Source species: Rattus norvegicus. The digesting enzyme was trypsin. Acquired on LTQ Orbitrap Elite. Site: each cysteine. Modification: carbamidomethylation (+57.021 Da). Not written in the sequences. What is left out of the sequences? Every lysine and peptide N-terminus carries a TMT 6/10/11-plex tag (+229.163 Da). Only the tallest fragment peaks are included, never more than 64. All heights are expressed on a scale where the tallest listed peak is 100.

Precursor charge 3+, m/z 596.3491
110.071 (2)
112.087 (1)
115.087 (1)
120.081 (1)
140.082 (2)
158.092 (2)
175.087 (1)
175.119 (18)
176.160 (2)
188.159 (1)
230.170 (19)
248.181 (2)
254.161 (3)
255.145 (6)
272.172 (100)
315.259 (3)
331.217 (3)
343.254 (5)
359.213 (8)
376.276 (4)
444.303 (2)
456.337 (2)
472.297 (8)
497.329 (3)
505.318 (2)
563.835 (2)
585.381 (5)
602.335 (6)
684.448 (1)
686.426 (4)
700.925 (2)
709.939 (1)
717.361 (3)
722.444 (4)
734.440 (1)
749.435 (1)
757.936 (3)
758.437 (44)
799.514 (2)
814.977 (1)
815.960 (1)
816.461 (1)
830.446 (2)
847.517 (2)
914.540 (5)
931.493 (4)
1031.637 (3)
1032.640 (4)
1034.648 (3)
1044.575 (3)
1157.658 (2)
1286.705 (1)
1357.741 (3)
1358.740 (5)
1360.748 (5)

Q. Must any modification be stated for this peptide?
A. No modification to report.

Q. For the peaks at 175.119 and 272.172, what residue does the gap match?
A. The gap equals 97.053 and corresponds to proline (P), which has a residue mass of 97.053.

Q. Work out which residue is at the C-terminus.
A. Residue: arginine (R).

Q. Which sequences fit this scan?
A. ELLTLDEKDPR (high)

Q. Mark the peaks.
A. 112.09 = Imm-R-NH3, 158.09 = y1-NH3, 175.12 = y1, 230.17 = tag ion, 254.16 = y2-H2O, 255.15 = y2-NH3, 272.17 = y2, 331.22 = a1, 359.21 = b1, 444.30 = a2, 472.30 = b2, 585.38 = b3, 602.34 = int(DEK), 686.43 = b4, 700.93 = b8^2+, 717.36 = int(DEKD), 749.44 = b9-H2O^2+, 758.44 = b9^2+, 799.51 = b5, 914.54 = b6